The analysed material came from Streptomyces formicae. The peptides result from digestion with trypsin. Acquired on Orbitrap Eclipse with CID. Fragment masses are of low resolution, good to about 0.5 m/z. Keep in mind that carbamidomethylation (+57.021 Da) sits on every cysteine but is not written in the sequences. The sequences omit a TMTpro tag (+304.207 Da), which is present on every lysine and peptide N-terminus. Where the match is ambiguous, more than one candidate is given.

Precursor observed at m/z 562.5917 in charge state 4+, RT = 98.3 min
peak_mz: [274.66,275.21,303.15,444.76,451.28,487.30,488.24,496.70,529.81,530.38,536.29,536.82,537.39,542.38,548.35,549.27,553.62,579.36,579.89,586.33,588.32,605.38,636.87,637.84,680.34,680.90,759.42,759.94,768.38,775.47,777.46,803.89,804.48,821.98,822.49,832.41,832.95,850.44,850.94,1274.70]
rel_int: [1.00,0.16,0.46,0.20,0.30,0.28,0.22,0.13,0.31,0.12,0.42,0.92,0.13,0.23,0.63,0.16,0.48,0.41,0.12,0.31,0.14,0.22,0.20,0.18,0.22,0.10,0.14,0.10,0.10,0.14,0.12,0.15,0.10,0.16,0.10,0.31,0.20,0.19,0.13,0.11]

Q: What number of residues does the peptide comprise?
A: Residues: 16.

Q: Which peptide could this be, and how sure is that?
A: LELDLSTVVPSIAGPK - 99%

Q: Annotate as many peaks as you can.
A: y3++ at 303.15; b5++ at 444.76; y1 at 451.28; y7++ at 487.30; y2-H2O at 530.38; y8++ at 536.82; y2 at 548.35; y2 M+1 at 549.27; b8-H2O++ at 579.36; y9++ at 586.33; b8++ or y3-NH3 at 588.32; y3 at 605.38; y10++ at 636.87; y11++ at 680.34; b4 at 775.47; b12-H2O++ at 777.46; b13++ at 821.98; b14++ at 850.44; b9 at 1274.70

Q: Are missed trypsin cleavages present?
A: No missed cleavages.